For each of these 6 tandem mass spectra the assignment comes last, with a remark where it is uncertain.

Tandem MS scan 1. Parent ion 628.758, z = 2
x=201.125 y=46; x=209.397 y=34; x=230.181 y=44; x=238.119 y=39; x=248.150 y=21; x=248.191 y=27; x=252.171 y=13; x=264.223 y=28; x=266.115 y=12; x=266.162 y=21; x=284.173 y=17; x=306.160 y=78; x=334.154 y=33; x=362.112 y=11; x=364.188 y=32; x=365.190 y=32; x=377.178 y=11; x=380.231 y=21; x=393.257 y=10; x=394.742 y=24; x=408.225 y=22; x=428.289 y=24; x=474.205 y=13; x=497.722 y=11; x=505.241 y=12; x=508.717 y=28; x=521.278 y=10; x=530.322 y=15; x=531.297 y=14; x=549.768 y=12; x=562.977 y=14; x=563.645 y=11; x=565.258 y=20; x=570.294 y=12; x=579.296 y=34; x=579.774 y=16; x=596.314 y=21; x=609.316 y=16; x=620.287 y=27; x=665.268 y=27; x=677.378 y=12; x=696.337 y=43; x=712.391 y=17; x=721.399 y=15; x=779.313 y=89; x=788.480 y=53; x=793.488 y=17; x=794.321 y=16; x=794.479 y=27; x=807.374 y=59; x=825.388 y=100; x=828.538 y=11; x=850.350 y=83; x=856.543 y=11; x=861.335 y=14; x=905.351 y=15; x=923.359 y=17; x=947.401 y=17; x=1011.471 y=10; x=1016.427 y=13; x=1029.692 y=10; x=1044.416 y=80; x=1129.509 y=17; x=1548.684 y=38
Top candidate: FWESNS(ph)AAHK [95%]
Ions assigned:
x=201.125 y=46 <?>; x=209.397 y=34 <?>; x=230.181 y=44 <?>; x=238.119 y=39 <?>; x=248.150 y=21 <?>; x=248.191 y=27 <?>; x=252.171 y=13 <?>; x=264.223 y=28 <?>; x=266.115 y=12 <?>; x=266.162 y=21 <y2-H2O>; x=284.173 y=17 <y2>; x=306.160 y=78 <a2>; x=334.154 y=33 <b2>; x=362.112 y=11 <?>; x=364.188 y=32 <?>; x=365.190 y=32 <?>; x=377.178 y=11 <?>; x=380.231 y=21 <?>; x=393.257 y=10 <?>; x=394.742 y=24 <?>; x=408.225 y=22 <?>; x=428.289 y=24 <?>; x=474.205 y=13 <?>; x=497.722 y=11 <?>; x=505.241 y=12 <?>; x=508.717 y=28 <?>; x=521.278 y=10 <?>; x=530.322 y=15 <?>; x=531.297 y=14 <?>; x=549.768 y=12 <?>; x=562.977 y=14 <?>; x=563.645 y=11 <?>; x=565.258 y=20 <?>; x=570.294 y=12 <?>; x=579.296 y=34 <?>; x=579.774 y=16 <precursor-H3PO4++>; x=596.314 y=21 <?>; x=609.316 y=16 <y6-H3PO4>; x=620.287 y=27 <?>; x=665.268 y=27 <?>; x=677.378 y=12 <?>; x=696.337 y=43 <y7-H3PO4>; x=712.391 y=17 <?>; x=721.399 y=15 <?>; x=779.313 y=89 <?>; x=788.480 y=53 <?>; x=793.488 y=17 <?>; x=794.321 y=16 <y7>; x=794.479 y=27 <?>; x=807.374 y=59 <?>; x=825.388 y=100 <y8-H3PO4>; x=828.538 y=11 <?>; x=850.350 y=83 <?>; x=856.543 y=11 <?>; x=861.335 y=14 <?>; x=905.351 y=15 <y8-H2O>; x=923.359 y=17 <y8>; x=947.401 y=17 <?>; x=1011.471 y=10 <y9-H3PO4>; x=1016.427 y=13 <?>; x=1029.692 y=10 <?>; x=1044.416 y=80 <?>; x=1129.509 y=17 <?>; x=1548.684 y=38 <?>

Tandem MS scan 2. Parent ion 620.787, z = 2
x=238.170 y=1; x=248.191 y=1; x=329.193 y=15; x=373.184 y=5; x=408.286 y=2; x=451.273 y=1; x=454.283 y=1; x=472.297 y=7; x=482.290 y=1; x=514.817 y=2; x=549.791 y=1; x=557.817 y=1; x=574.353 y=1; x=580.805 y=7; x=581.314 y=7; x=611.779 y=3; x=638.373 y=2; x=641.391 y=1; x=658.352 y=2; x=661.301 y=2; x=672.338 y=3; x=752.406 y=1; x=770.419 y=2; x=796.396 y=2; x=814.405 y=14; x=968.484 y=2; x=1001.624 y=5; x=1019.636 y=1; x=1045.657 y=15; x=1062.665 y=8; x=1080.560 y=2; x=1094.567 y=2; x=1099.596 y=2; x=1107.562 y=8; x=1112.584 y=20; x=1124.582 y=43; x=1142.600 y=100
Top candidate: RTDALTSS(ph)PGR [80%]; RTDALTS(ph)SPGR [10%]
These differ only in where the modification sits.
Ions assigned (first sequence):
x=238.170 y=1 <?>; x=248.191 y=1 <?>; x=329.193 y=15 <y3>; x=373.184 y=5 <b3>; x=408.286 y=2 <?>; x=451.273 y=1 <?>; x=454.283 y=1 <?>; x=472.297 y=7 <?>; x=482.290 y=1 <?>; x=514.817 y=2 <?>; x=549.791 y=1 <?>; x=557.817 y=1 <?>; x=574.353 y=1 <?>; x=580.805 y=7 <?>; x=581.314 y=7 <?>; x=611.779 y=3 <precursor-H2O++>; x=638.373 y=2 <?>; x=641.391 y=1 <?>; x=658.352 y=2 <b6>; x=661.301 y=2 <?>; x=672.338 y=3 <?>; x=752.406 y=1 <?>; x=770.419 y=2 <y8-H3PO4>; x=796.396 y=2 <?>; x=814.405 y=14 <b8-H3PO4>; x=968.484 y=2 <b10-H3PO4>; x=1001.624 y=5 <?>; x=1019.636 y=1 <?>; x=1045.657 y=15 <?>; x=1062.665 y=8 <?>; x=1080.560 y=2 <?>; x=1094.567 y=2 <?>; x=1099.596 y=2 <?>; x=1107.562 y=8 <?>; x=1112.584 y=20 <?>; x=1124.582 y=43 <?>; x=1142.600 y=100 <?>

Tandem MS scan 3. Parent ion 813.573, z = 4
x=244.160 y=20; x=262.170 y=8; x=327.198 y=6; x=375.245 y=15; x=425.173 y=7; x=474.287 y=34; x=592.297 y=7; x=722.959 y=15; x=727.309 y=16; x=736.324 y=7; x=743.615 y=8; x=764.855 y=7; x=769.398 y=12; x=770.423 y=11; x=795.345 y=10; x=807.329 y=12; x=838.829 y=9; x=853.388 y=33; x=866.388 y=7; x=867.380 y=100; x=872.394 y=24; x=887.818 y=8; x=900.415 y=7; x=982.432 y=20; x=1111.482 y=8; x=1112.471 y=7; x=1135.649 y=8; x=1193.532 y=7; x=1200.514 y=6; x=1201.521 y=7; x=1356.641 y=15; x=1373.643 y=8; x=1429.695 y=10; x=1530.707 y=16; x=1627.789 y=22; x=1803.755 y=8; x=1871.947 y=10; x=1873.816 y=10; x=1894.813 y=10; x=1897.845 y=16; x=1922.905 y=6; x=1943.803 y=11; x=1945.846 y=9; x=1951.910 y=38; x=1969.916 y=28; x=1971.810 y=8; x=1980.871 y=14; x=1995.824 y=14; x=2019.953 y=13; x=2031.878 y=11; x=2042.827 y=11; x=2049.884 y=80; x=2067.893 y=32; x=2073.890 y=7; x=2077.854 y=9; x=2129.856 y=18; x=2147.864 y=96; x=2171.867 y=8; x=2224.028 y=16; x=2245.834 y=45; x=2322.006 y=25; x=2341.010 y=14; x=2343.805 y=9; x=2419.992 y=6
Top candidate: GSLT(ph)PHPAAC(cam)DKDGQTDS(ph)AAEESSSQETSK [20%]; GS(ph)LT(ph)PHPAAC(cam)DKDGQTDSAAEESSSQETSK [15%]; GSLT(ph)PHPAAC(cam)DKDGQT(ph)DSAAEESSSQETSK [10%]; GS(ph)LTPHPAAC(cam)DKDGQTDS(ph)AAEESSSQETSK [5%]
These differ only in where the modification sits.
Ions assigned (first sequence):
x=244.160 y=20 <?>; x=262.170 y=8 <?>; x=327.198 y=6 <?>; x=375.245 y=15 <?>; x=425.173 y=7 <?>; x=474.287 y=34 <?>; x=592.297 y=7 <y5>; x=722.959 y=15 <?>; x=727.309 y=16 <?>; x=736.324 y=7 <?>; x=743.615 y=8 <?>; x=764.855 y=7 <?>; x=769.398 y=12 <?>; x=770.423 y=11 <?>; x=795.345 y=10 <?>; x=807.329 y=12 <?>; x=838.829 y=9 <?>; x=853.388 y=33 <y8>; x=866.388 y=7 <?>; x=867.380 y=100 <b17-H3PO4++>; x=872.394 y=24 <?>; x=887.818 y=8 <?>; x=900.415 y=7 <?>; x=982.432 y=20 <y9>; x=1111.482 y=8 <y10>; x=1112.471 y=7 <?>; x=1135.649 y=8 <?>; x=1193.532 y=7 <?>; x=1200.514 y=6 <?>; x=1201.521 y=7 <?>; x=1356.641 y=15 <?>; x=1373.643 y=8 <?>; x=1429.695 y=10 <?>; x=1530.707 y=16 <?>; x=1627.789 y=22 <?>; x=1803.755 y=8 <?>; x=1871.947 y=10 <?>; x=1873.816 y=10 <?>; x=1894.813 y=10 <?>; x=1897.845 y=16 <?>; x=1922.905 y=6 <?>; x=1943.803 y=11 <?>; x=1945.846 y=9 <?>; x=1951.910 y=38 <?>; x=1969.916 y=28 <?>; x=1971.810 y=8 <b19-H3PO4>; x=1980.871 y=14 <?>; x=1995.824 y=14 <?>; x=2019.953 y=13 <?>; x=2031.878 y=11 <?>; x=2042.827 y=11 <b20-H3PO4>; x=2049.884 y=80 <?>; x=2067.893 y=32 <?>; x=2073.890 y=7 <?>; x=2077.854 y=9 <?>; x=2129.856 y=18 <?>; x=2147.864 y=96 <?>; x=2171.867 y=8 <b21-H3PO4>; x=2224.028 y=16 <?>; x=2245.834 y=45 <?>; x=2322.006 y=25 <?>; x=2341.010 y=14 <?>; x=2343.805 y=9 <?>; x=2419.992 y=6 <?>

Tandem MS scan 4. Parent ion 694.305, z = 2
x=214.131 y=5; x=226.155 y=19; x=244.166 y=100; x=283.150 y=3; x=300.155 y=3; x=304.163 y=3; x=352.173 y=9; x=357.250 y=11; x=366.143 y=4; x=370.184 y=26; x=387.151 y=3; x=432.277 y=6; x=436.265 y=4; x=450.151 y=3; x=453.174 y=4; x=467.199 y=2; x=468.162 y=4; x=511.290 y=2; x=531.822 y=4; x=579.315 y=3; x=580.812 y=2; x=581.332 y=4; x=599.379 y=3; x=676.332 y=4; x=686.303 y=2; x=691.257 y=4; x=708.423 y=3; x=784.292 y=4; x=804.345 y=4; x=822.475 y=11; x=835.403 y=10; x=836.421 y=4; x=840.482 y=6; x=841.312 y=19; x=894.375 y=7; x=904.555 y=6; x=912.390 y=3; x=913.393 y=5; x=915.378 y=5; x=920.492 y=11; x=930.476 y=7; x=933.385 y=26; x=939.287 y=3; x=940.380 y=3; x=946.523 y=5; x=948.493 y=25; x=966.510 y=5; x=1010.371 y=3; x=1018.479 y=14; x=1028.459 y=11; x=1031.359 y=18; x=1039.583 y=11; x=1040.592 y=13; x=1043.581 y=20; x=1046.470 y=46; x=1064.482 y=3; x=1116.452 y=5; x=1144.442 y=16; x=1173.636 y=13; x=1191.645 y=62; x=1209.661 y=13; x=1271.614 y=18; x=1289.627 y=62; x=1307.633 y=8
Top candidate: RGSS(ph)PGS(ph)LEIPK [50%]; RGS(ph)S(ph)PGSLEIPK [25%]; RGS(ph)SPGS(ph)LEIPK [25%]
These differ only in where the modification sits.
Ions assigned (first sequence):
x=214.131 y=5 <b2>; x=226.155 y=19 <y2-H2O>; x=244.166 y=100 <y2>; x=283.150 y=3 <b3-H2O>; x=300.155 y=3 <?>; x=304.163 y=3 <?>; x=352.173 y=9 <?>; x=357.250 y=11 <y3>; x=366.143 y=4 <?>; x=370.184 y=26 <b4-H3PO4>; x=387.151 y=3 <?>; x=432.277 y=6 <?>; x=436.265 y=4 <?>; x=450.151 y=3 <b4-H2O>; x=453.174 y=4 <?>; x=467.199 y=2 <b9-H3PO4++>; x=468.162 y=4 <b4>; x=511.290 y=2 <?>; x=531.822 y=4 <?>; x=579.315 y=3 <?>; x=580.812 y=2 <?>; x=581.332 y=4 <?>; x=599.379 y=3 <y5>; x=676.332 y=4 <?>; x=686.303 y=2 <?>; x=691.257 y=4 <b7-H3PO4>; x=708.423 y=3 <?>; x=784.292 y=4 <?>; x=804.345 y=4 <b8-H3PO4>; x=822.475 y=11 <y8-H3PO4>; x=835.403 y=10 <?>; x=836.421 y=4 <?>; x=840.482 y=6 <?>; x=841.312 y=19 <?>; x=894.375 y=7 <?>; x=904.555 y=6 <?>; x=912.390 y=3 <?>; x=913.393 y=5 <?>; x=915.378 y=5 <?>; x=920.492 y=11 <?>; x=930.476 y=7 <?>; x=933.385 y=26 <b9-H3PO4>; x=939.287 y=3 <?>; x=940.380 y=3 <?>; x=946.523 y=5 <?>; x=948.493 y=25 <?>; x=966.510 y=5 <?>; x=1010.371 y=3 <?>; x=1018.479 y=14 <?>; x=1028.459 y=11 <?>; x=1031.359 y=18 <b9>; x=1039.583 y=11 <?>; x=1040.592 y=13 <?>; x=1043.581 y=20 <?>; x=1046.470 y=46 <b10-H3PO4>; x=1064.482 y=3 <?>; x=1116.452 y=5 <a10>; x=1144.442 y=16 <b10>; x=1173.636 y=13 <?>; x=1191.645 y=62 <?>; x=1209.661 y=13 <?>; x=1271.614 y=18 <?>; x=1289.627 y=62 <?>; x=1307.633 y=8 <?>

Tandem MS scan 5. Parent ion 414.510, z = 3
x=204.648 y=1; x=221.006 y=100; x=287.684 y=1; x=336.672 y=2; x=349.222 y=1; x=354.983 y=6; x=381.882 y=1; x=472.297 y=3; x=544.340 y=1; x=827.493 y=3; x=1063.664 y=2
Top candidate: SSSSDSIHS(ph)VR [10%]; SSSSDS(ph)IHSVR [10%]; SS(ph)SSDSIHSVR [10%]; SSS(ph)SDSIHSVR [10%]
These differ only in where the modification sits.
Ions assigned (first sequence): none made

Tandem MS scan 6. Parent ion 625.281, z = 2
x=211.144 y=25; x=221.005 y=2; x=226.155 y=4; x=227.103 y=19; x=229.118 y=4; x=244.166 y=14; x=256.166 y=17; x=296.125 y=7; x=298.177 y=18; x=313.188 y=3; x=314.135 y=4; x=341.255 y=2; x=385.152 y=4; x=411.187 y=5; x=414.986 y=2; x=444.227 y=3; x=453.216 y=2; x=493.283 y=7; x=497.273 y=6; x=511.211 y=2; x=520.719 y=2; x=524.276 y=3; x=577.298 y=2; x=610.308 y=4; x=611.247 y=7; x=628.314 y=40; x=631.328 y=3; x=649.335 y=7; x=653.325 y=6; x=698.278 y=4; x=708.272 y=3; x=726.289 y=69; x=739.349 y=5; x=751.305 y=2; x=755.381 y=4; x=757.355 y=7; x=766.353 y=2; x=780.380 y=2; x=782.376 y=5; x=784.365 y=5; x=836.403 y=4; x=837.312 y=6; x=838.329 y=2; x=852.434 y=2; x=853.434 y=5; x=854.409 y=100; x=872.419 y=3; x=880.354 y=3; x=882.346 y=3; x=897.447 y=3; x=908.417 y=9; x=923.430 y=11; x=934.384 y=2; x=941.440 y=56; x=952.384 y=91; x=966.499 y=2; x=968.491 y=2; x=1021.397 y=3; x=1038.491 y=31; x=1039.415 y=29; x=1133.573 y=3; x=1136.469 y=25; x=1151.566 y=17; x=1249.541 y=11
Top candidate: LPSPEPSMS(ph)PK [95%]
Ions assigned:
x=211.144 y=25 <b2>; x=221.005 y=2 <?>; x=226.155 y=4 <y2-H2O>; x=227.103 y=19 <int(PE)>; x=229.118 y=4 <?>; x=244.166 y=14 <y2>; x=256.166 y=17 <?>; x=296.125 y=7 <int(SPE-H2O)>; x=298.177 y=18 <b3>; x=313.188 y=3 <y3-H3PO4>; x=314.135 y=4 <int(SPE)>; x=341.255 y=2 <?>; x=385.152 y=4 <?>; x=411.187 y=5 <int(PSPE)>; x=414.986 y=2 <?>; x=444.227 y=3 <y4-H3PO4>; x=453.216 y=2 <?>; x=493.283 y=7 <?>; x=497.273 y=6 <?>; x=511.211 y=2 <y9-H2O++>; x=520.719 y=2 <?>; x=524.276 y=3 <b5>; x=577.298 y=2 <?>; x=610.308 y=4 <?>; x=611.247 y=7 <?>; x=628.314 y=40 <y6-H3PO4>; x=631.328 y=3 <?>; x=649.335 y=7 <?>; x=653.325 y=6 <?>; x=698.278 y=4 <?>; x=708.272 y=3 <?>; x=726.289 y=69 <y6>; x=739.349 y=5 <?>; x=751.305 y=2 <?>; x=755.381 y=4 <?>; x=757.355 y=7 <y7-H3PO4>; x=766.353 y=2 <?>; x=780.380 y=2 <?>; x=782.376 y=5 <?>; x=784.365 y=5 <?>; x=836.403 y=4 <?>; x=837.312 y=6 <?>; x=838.329 y=2 <?>; x=852.434 y=2 <?>; x=853.434 y=5 <?>; x=854.409 y=100 <y8-H3PO4>; x=872.419 y=3 <?>; x=880.354 y=3 <?>; x=882.346 y=3 <?>; x=897.447 y=3 <?>; x=908.417 y=9 <b9-H3PO4>; x=923.430 y=11 <?>; x=934.384 y=2 <?>; x=941.440 y=56 <y9-H3PO4>; x=952.384 y=91 <y8>; x=966.499 y=2 <?>; x=968.491 y=2 <?>; x=1021.397 y=3 <?>; x=1038.491 y=31 <y10-H3PO4>; x=1039.415 y=29 <y9>; x=1133.573 y=3 <?>; x=1136.469 y=25 <y10>; x=1151.566 y=17 <?>; x=1249.541 y=11 <?>

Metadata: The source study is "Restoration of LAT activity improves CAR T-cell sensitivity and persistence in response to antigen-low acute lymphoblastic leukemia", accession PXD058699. Source species: Homo sapiens. Digested with trypsin. Measured on Q Exactive HF-X. Multiply charged fragments may be listed at their singly charged m/z, since the data were charge-deconvoluted.